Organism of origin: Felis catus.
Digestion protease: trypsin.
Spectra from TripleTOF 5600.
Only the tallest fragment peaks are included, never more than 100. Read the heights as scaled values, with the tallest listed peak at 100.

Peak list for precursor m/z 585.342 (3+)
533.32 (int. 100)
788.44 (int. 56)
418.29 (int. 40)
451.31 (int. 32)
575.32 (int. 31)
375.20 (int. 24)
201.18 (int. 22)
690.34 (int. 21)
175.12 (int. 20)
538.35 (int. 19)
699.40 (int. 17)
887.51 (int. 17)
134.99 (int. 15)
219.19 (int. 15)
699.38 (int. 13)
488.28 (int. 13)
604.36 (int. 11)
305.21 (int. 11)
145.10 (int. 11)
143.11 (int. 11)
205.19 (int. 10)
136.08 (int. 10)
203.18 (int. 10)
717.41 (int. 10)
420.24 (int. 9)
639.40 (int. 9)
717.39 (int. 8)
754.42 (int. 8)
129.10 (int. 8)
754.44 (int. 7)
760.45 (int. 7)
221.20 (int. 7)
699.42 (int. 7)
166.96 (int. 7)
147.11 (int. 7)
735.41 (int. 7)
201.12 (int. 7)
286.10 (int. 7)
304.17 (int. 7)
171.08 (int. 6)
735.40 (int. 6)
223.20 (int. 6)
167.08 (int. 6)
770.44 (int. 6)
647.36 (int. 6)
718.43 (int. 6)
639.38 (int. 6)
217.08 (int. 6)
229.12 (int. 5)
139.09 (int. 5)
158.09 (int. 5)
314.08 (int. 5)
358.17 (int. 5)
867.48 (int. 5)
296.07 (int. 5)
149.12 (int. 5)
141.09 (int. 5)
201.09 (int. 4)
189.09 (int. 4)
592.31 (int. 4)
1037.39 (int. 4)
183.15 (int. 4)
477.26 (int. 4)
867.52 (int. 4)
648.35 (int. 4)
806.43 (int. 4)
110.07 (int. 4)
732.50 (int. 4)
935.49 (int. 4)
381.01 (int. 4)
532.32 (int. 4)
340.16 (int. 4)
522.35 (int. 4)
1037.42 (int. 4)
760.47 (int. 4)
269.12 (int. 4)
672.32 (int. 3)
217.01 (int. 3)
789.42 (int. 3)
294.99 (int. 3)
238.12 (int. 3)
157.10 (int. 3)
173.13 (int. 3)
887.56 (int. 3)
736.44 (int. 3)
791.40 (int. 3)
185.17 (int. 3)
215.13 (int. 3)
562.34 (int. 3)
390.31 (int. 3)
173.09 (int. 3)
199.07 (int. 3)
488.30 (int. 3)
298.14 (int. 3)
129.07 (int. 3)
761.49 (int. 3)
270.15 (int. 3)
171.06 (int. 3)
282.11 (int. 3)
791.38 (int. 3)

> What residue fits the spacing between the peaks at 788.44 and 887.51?
Measured gap 99.07 versus residue mass 99.07: a match to valine (V).

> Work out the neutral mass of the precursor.
It comes to 1753.004 Da, via (m/z − 1.00728) × 3.

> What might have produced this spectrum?
(itraq8)-LDPSAVLDTSK(itraq8)
Reliability: near certain

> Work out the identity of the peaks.
b_2 533.32 | b_5 788.44 | b_1 418.29 | y_1 451.31 | y_2 538.35 | b_4-H2O 699.40 | b_6 887.51 | cleaved tag 305.21 | b_4 717.41 | y_3 639.40 | y_4 754.42 | a_5 760.45 | b_5-H2O 770.44 | y_5 867.52 | a_1 390.31

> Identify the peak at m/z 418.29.
The ion b_1 accounts for m/z 418.29: the first residue (L), charge 1+.

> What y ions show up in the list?
y1, y2, y3, y4 and y5.